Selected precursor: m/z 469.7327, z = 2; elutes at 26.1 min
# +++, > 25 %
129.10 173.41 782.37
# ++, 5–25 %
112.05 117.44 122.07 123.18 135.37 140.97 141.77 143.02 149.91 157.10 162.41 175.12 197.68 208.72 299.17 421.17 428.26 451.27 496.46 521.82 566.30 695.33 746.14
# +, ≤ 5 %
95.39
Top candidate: GVSEDIYR (very high)
Monoisotopic mass: 937.4505 Da | Error: +0.4 ppm | Explained intensity: 55% | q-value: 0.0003 | Source protein: Type I restriction enzyme endonuclease subunit (hsdR, A0A0D8FU28) | Organism: Ferrimicrobium acidiphilum | Precursor neutral mass: 937.451 Da | Order not shown by the fragments: G1-V2, I6-Y7
Peak labels:
129.10: a2
157.10: b2
175.12: y1
451.27: y3
566.30: y4
695.33: y5
782.37: y6

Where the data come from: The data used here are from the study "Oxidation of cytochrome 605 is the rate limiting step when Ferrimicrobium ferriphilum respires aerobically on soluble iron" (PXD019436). The material is from Ferrimicrobium acidiphilum DSM 19497. Sample conditions: strain: DSM 19497; material: cells. Digested with trypsin. These are HCD spectra acquired on Orbitrap Fusion.